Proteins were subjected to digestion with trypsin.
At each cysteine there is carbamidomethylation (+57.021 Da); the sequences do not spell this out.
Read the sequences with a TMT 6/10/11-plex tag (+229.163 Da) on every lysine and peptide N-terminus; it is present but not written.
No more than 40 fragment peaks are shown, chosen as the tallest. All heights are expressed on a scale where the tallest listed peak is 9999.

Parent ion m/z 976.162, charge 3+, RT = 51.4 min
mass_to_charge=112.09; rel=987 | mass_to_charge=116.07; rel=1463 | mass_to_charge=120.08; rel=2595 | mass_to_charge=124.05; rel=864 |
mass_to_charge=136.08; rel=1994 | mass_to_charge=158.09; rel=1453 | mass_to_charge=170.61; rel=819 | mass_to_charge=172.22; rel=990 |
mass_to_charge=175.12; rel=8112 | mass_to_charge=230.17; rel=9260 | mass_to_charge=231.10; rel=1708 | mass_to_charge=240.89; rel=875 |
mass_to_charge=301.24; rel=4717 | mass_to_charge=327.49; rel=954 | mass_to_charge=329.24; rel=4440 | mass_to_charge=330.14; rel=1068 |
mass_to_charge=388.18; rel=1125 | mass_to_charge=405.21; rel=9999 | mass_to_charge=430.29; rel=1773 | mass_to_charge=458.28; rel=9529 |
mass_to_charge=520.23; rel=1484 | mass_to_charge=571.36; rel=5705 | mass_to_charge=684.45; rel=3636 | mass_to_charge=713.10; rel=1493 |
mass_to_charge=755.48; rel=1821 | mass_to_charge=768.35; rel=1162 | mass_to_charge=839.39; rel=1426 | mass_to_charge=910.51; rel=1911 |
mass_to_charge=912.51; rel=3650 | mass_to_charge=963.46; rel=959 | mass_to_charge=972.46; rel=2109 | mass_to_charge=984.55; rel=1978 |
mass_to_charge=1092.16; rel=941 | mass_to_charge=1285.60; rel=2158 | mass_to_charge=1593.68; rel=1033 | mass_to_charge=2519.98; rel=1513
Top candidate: VEIIANDQGNRTTPSYVAFTDTER
Certainty: likely
Runners-up: VEILANDQGNRTTPSYVAFTDTER [unlikely]
The sequence fits with Ile and with Leu.
Observed mass: 2925.464 Da
Assignments for the first candidate: 405.21 (y3); 458.28 (b2); 230.17 (intact tag); 175.12 (y1); 571.36 (b3); 301.24 (a1); 329.24 (b1); 684.45 (b4); 120.08 (imm F); 1285.60 (y11); 136.08 (imm Y); 984.55 (b7); 755.48 (b5); 430.29 (a2); 231.10 (internal-TE); 520.23 (y4); 158.09 (y1-17); 839.39 (y7); 768.35 (y6); 388.18 (y3-17); 112.09 (imm R-17); 963.46 (y17-17^2)